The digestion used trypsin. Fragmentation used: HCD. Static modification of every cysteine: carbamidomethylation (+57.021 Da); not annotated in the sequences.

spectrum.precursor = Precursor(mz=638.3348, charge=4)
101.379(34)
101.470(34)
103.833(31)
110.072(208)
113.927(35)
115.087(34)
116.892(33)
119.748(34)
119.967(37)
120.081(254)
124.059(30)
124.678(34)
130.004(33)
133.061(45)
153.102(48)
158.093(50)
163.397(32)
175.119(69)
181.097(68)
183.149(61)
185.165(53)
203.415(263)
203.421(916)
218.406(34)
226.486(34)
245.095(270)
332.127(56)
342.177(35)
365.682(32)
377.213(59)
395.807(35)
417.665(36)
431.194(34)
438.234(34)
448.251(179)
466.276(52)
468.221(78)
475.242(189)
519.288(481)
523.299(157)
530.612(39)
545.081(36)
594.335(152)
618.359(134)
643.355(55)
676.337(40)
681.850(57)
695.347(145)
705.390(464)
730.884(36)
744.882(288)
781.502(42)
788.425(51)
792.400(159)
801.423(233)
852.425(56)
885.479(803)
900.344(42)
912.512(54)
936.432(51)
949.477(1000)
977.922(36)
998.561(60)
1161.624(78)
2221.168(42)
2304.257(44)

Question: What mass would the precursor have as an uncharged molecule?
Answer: In daltons, 2549.310, from (m/z − 1.00728) × 4.

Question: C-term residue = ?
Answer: Arginine (R)

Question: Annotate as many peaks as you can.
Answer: [(949.48, "y9"), (885.48, "y9-CH4SO"), (519.29, "y5"), (705.39, "y7"), (744.88, "b13++"), (245.10, "internal PM(ox)"), (120.08, "F immonium"), (801.42, "b14++"), (475.24, "y9++"), (448.25, "y4"), (695.35, "b12++"), (618.36, "y6"), (468.22, "b8++"), (1161.62, "y11"), (175.12, "y1"), (998.56, "y10-CH4SO"), (377.21, "y3"), (852.43, "y8"), (332.13, "internal PM(ox)S"), (788.43, "y8-CH4SO"), (158.09, "y1-NH3"), (342.18, "internal INN"), (431.19, "internal PM(ox)SV")]

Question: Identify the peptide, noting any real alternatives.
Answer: RRGESSFDINNIVIPM(ox)SVAATTR, probability 99%

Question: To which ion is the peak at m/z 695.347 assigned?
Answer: m/z 695.347 is assigned as b12++, that is, the first 12 residues (RRGESSFDINNI), charge 2+.

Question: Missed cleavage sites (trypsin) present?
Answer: Yes: after R1 and R2 (2 in all).